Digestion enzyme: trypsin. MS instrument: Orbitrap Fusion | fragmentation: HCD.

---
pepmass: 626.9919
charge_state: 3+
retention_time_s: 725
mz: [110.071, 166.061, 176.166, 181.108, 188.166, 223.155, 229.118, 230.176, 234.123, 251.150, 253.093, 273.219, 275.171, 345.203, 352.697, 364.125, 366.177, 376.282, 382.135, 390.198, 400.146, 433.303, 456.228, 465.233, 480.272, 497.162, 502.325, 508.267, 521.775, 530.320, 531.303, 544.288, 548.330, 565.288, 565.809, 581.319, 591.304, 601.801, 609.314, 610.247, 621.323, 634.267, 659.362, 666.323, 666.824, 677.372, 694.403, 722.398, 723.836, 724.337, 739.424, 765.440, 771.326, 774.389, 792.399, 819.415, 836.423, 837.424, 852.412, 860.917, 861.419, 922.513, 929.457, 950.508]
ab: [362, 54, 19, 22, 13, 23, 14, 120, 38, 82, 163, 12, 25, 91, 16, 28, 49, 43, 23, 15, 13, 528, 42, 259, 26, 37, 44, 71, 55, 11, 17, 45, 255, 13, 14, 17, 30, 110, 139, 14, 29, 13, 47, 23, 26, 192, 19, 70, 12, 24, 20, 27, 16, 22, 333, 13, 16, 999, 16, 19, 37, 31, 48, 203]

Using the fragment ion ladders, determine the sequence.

Precursor (3+) at m/z 626.9919: neutral mass 1877.954 Da.

Stepping through the y ions from the C-terminus, beginning from water plus a proton (19.018):
y1 376.282: +357.264 = K(+229.16)
y2 433.303: +57.021 = G
y3 548.330: +115.027 = possibly D
y4 677.372: +129.042 = E
y5 792.399: +115.027 = D
y6 929.457: +137.058 = H
The gap from the last y ion to the whole peptide (MH+) is 949.50, which corresponds to an unassigned stretch

b series from the N-terminal end, starting value H+ (1.007):
b1 345.203: +344.196 = D with the terminal +229.16
b2 508.267: +163.064 = Y
b3 609.314: +101.047 = T
b4 722.398: +113.084 = L/I
b5 837.424: +115.026 = D
b6 950.508: +113.084 = L/I

Combined: [TMT6plex]-DYTLDLHDE[115.027 Da]GK[TMT6plex]. These steps give only the mass of each gap. Each L may be isoleucine.

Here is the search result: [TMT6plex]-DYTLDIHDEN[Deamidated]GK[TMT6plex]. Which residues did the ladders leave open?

N[Deamidated] accounts for the 115.027 gap (calc. 115.027).
Whole peptide: calculated 1877.941 Da, measured 1877.954.

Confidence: confident
Annotation:
- 837.424: b5
- 433.303: y2
- 110.071: H immonium
- 792.399: y5
- 465.233: y6(2+)
- 548.330: y3
- 950.508: b6
- 677.372: y4
- 253.093: internal HD
- 609.314: b3
- 601.801: b8(2+)
- 345.203: b1
- 251.150: internal IH
- 508.267: b2
- 722.398: b4
- 521.775: y7(2+)
- 366.177: internal DIH
- 929.457: y6
- 659.362: y4-18
- 544.288: b7(2+)
- 376.282: y1
- 456.228: y6-18(2+)
- 497.162: internal HDEN[Deamidated]
- 922.513: a6
- 591.304: b3-18
- 621.323: precursor-17(3+)
- 364.125: internal HDE-18
- 480.272: a2
- 666.824: b9(2+) iso1
- 382.135: internal HDE
- 666.323: b9(2+)
- 223.155: internal IH-28
- 774.389: y5-18
- 694.403: a4
- 581.319: a3
- 531.303: y3-17
- 229.118: internal LD
- 819.415: b5-18
- 723.836: b10(2+)
- 530.320: y3-18